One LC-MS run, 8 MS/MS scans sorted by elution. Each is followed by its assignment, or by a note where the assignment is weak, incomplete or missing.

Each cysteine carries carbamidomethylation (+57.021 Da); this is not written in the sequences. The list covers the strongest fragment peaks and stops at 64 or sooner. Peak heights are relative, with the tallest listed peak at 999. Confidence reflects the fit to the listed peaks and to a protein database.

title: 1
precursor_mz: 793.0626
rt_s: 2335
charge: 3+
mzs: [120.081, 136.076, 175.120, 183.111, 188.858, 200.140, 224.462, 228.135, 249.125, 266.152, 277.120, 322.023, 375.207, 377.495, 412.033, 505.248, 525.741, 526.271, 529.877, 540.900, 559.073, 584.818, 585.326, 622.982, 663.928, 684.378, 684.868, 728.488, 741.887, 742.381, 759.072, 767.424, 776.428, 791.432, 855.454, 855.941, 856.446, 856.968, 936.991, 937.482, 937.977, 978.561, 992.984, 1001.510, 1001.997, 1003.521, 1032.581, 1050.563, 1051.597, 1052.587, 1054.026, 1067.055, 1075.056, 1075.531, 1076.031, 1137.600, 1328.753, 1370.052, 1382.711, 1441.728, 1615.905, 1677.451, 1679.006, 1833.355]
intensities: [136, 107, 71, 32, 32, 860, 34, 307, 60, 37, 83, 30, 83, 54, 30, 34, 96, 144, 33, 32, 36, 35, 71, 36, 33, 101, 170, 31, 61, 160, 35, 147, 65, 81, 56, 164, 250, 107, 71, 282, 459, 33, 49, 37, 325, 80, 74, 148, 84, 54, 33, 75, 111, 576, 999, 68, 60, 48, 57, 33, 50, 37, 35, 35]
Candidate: NIFEYQ[Deamidated]VDAQPLRPCELQR
Confidence: moderate
Close rivals: NIFEYQVDAQ[Deamidated]PLRPCELQR - very weak
The peaks do not settle the modification site.
Protein: Thyroglobulin (TG, P01266)
Identified fragments for the first candidate: 175.120 y1; 584.818 y9²⁺; 684.378 y11²⁺; 741.887 y12²⁺; 791.432 y13²⁺; 855.941 y14²⁺; 937.482 y15²⁺; 1001.997 y16²⁺; 1075.531 y17²⁺; 228.135 b2; 375.207 b3; 992.984 y16-H2O²⁺; 200.140 a2; 120.081 imm. F; 136.076 imm. Y; 856.446 y14²⁺ iso1; 937.977 y15²⁺ iso1; 1076.031 y17²⁺ iso1

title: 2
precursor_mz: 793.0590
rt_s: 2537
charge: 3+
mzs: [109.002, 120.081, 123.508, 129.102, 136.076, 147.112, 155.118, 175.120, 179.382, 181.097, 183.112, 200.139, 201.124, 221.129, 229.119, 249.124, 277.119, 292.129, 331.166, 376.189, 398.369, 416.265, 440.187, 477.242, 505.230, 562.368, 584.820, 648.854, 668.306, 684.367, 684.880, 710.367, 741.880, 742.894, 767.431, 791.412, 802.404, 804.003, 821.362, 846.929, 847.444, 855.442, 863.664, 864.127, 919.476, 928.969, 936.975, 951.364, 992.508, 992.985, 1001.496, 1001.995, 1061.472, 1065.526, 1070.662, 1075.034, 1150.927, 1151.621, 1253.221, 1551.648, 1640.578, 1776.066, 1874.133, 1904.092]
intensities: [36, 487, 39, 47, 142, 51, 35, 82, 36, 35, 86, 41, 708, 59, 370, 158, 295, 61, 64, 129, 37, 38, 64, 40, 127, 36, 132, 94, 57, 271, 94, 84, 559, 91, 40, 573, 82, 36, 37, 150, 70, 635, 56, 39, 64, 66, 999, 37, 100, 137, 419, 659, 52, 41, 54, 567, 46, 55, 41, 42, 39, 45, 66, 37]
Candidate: N[Deamidated]IFEYQVDAQPLRPCELQR
Confidence: very strong
Elemental formula: C104H161N29O33S; Precursor mass error: +0.8 ppm; Bond coverage: 11 of 18; Protein: Thyroglobulin (TG, P01266)
Identified fragments: 175.120 y1; 416.265 y3; 584.820 y9²⁺; 648.854 y10²⁺; 684.367 y11²⁺; 741.880 y12²⁺; 791.412 y13²⁺; 855.442 y14²⁺; 936.975 y15²⁺; 1001.496 y16²⁺; 1075.034 y17²⁺; 229.119 b2; 376.189 b3; 505.230 b4; 846.929 y14-NH3²⁺; 992.985 y16-NH3²⁺; 201.124 a2; 249.124 internal-FE-CO; 277.119 internal-FE; 292.129 internal-YQ; 120.081 imm. F; 136.076 imm. Y; 1001.995 y16²⁺ iso1

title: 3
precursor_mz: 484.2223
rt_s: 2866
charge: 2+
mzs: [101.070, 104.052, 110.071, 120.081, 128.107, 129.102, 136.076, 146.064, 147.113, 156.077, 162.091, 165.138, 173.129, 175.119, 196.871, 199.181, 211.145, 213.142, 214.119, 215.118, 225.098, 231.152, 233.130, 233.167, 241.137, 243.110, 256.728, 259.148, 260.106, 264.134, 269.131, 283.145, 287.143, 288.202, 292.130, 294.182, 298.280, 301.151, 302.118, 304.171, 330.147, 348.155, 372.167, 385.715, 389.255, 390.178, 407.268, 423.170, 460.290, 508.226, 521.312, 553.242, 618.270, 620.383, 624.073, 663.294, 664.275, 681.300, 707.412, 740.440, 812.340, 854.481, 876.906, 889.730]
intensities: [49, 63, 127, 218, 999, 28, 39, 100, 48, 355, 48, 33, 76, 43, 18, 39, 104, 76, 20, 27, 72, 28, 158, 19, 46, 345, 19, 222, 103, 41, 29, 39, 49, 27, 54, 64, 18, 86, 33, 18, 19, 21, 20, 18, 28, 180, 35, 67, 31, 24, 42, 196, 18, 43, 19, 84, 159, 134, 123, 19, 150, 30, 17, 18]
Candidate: [Acetyl]-IMQYFSH
Confidence: very strong
Elemental formula: C45H62N10O12S; Precursor mass error: +3.2 ppm; Bond coverage: 6 of 6; Protein: Thyroglobulin (TG, P01266)
Identified fragments: 156.077 y1; 243.110 y2; 390.178 y3; 553.242 y4; 681.300 y5; 812.340 y6; 287.143 b2; 225.098 y2-H2O; 372.167 y3-H2O; 663.294 y5-H2O; 664.275 y5-NH3; 269.131 b2-H2O; 128.107 a1; 259.148 a2; 260.106 internal-MQ; 264.134 internal-QY-CO; 292.130 internal-QY; 423.170 internal-MQY; 101.070 imm. Q; 104.052 imm. M; 110.071 imm. H; 120.081 imm. F; 136.076 imm. Y

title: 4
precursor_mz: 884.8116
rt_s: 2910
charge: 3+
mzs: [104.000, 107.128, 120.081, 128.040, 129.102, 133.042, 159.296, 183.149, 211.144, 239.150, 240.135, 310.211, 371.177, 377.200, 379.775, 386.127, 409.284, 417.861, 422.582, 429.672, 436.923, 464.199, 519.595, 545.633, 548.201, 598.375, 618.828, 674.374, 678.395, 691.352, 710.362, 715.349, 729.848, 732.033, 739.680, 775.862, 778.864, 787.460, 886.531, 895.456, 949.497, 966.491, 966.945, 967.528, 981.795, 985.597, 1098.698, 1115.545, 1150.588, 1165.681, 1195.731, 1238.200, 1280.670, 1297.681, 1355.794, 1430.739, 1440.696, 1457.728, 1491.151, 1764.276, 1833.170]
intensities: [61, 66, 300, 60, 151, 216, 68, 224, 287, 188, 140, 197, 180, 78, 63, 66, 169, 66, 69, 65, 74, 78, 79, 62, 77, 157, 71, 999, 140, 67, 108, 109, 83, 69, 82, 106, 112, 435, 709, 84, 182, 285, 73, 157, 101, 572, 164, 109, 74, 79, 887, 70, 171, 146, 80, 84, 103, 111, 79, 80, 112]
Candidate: QKPIAQNN[Deamidated]APSFCPLVVLPSLTEK
Confidence: weak
Close rivals: QKPIAQN[Deamidated]NAPSFCPLVVLPSLTEK - very weak; QKPIAQ[Deamidated]NNAPSFCPLVVLPSLTEK - very weak
The peaks do not settle the modification site.
Protein: Thyroglobulin (TG, P01266)
Identified fragments for the first candidate: 377.200 y3; 674.374 y6; 787.460 y7; 886.531 y8; 985.597 y9; 1098.698 y10; 1195.731 y11; 598.375 y11²⁺; 678.395 y12²⁺; 895.456 b8; 966.491 b9; 1150.588 b11; 129.102 y1-H2O; 239.150 b2-H2O; 240.135 b2-NH3; 120.081 b2-H2O²⁺; 183.149 internal-PI-CO; 211.144 internal-PI; 310.211 internal-PLV; 371.177 internal-CPL; 409.284 internal-PLVV; 133.042 imm. C(cam)

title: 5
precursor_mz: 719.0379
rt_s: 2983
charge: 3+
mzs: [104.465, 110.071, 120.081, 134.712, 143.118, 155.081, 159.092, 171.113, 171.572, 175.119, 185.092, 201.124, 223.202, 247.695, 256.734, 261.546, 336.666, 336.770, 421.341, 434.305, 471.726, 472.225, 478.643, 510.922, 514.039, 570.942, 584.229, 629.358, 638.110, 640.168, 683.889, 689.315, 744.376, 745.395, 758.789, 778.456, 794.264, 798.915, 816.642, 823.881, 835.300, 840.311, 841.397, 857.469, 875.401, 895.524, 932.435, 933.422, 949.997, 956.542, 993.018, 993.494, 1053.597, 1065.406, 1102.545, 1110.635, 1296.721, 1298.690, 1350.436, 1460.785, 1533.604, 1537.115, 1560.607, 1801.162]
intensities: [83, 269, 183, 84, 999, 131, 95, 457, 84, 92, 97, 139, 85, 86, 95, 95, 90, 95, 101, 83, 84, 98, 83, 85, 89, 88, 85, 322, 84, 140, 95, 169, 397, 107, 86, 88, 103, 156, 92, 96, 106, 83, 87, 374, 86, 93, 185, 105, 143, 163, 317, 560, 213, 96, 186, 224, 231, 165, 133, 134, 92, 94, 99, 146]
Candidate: AVSGPFHYWGPVIDGHFLR
Confidence: strong
Elemental formula: C104H143N27O24; Precursor mass error: +5.5 ppm; Bond coverage: 9 of 18; Protein: Thyroglobulin (TG, P01266)
Identified fragments: 175.119 y1; 629.358 y5; 744.376 y6; 857.469 y7; 956.542 y8; 1053.597 y9; 1110.635 y10; 798.915 y13²⁺; 993.018 y17²⁺; 171.113 b2; 841.397 b8-H2O; 143.118 a2; 110.071 imm. H; 120.081 imm. F; 159.092 imm. W

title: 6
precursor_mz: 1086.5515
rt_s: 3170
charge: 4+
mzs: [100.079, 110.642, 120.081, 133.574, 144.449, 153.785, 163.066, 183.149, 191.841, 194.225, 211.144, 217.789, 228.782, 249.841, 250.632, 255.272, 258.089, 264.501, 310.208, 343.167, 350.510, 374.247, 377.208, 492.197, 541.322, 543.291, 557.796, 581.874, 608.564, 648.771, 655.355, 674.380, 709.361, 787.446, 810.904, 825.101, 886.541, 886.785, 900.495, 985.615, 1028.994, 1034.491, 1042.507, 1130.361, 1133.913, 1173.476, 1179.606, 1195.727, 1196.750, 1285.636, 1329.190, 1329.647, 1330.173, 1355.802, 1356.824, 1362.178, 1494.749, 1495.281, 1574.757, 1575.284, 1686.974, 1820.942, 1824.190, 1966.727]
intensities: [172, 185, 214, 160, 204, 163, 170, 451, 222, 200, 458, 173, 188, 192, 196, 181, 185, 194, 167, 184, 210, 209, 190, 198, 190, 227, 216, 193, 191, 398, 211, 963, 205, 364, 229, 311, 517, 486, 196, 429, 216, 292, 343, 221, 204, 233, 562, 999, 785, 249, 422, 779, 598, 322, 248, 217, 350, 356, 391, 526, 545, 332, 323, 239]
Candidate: SPDIEVHTYPFGWYQKPIAQNNAPSFCPLVVLPSLTEK
Confidence: weak
Identified fragments: 377.208 y3; 674.380 y6; 787.446 y7; 886.541 y8; 985.615 y9; 1195.727 y11; 1355.802 y12; 1042.507 b9; 1179.606 b20²⁺; 1494.749 b26²⁺; 1574.757 b27²⁺; 541.322 y10-NH3²⁺; 492.197 internal-PSFC; 120.081 imm. F

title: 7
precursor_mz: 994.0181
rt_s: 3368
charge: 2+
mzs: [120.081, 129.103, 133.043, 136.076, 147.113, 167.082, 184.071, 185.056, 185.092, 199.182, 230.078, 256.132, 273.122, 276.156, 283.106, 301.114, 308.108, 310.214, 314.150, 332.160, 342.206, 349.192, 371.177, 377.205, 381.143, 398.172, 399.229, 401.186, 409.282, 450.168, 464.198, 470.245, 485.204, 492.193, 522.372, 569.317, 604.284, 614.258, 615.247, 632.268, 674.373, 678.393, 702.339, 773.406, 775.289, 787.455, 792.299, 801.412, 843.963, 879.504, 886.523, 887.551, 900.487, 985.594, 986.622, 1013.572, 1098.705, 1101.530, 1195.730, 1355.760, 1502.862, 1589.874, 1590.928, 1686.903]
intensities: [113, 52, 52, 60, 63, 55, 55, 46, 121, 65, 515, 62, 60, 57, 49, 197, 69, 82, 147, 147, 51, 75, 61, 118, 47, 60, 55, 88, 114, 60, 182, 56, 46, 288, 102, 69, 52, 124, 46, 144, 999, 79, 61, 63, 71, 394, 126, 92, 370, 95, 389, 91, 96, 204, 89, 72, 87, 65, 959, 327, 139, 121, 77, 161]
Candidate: NN[Deamidated]APSFCPLVVLPSLTEK
Confidence: moderate
Close rivals: N[Deamidated]NAPSFCPLVVLPSLTEK - very weak
The peaks do not settle the modification site.
Protein: Thyroglobulin (TG, P01266)
Identified fragments for the first candidate: 147.113 y1; 276.156 y2; 377.205 y3; 674.373 y6; 787.455 y7; 886.523 y8; 985.594 y9; 1195.730 y11; 1355.760 y12; 678.393 y12²⁺; 1589.874 y14; 1686.903 y15; 843.963 y15²⁺; 230.078 b2; 301.114 b3; 398.172 b4; 485.204 b5; 632.268 b6; 792.299 b7; 129.103 y1-H2O; 283.106 b3-H2O; 381.143 b4-NH3; 614.258 b6-H2O; 615.247 b6-NH3; 273.122 a3; 167.082 internal-PS-H2O; 185.092 internal-PS; 256.132 internal-APS; 308.108 internal-FC; 310.214 internal-PLV; 314.150 internal-PSF-H2O; 332.160 internal-PSF; 371.177 internal-CPL; 409.282 internal-PLVV; 470.245 internal-CPLV; 492.193 internal-PSFC; 120.081 imm. F; 133.043 imm. C(cam)

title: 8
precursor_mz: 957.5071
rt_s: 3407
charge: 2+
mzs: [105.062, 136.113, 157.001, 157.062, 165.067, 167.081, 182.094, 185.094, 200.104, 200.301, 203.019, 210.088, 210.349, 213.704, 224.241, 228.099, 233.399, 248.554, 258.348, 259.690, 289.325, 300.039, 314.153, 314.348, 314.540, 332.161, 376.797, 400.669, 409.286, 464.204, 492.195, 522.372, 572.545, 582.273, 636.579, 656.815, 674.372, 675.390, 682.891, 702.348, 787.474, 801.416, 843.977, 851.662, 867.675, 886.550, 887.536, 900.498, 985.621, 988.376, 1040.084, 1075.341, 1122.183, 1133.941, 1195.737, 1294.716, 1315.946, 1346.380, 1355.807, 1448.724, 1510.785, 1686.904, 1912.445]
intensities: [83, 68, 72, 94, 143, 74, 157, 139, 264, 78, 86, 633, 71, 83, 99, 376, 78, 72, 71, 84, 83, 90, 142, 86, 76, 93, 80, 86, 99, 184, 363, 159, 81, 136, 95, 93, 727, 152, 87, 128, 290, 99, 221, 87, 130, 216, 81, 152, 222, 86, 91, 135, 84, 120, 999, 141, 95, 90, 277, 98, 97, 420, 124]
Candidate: [Acetyl]-NAPSFCPLVVLPSLTEK
Confidence: strong
Elemental formula: C87H140N20O26S; Precursor mass error: +1.5 ppm; Bond coverage: 5 of 16; Protein: Thyroglobulin (TG, P01266)
Identified fragments: 674.372 y6; 787.474 y7; 1195.737 y11; 1686.904 y15; 843.977 y15²⁺; 157.062 b1; 228.099 b2; 210.088 b2-H2O; 200.104 a2; 314.153 internal-PSF-H2O; 332.161 internal-PSF; 409.286 internal-PLVV; 492.195 internal-PSFC

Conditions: Sample origin: Homo sapiens. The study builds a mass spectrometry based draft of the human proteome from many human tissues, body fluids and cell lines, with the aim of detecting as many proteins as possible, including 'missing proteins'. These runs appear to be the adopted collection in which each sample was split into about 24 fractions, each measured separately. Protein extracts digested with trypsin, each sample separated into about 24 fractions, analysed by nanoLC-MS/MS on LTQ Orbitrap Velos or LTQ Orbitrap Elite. Ions fragmented via HCD.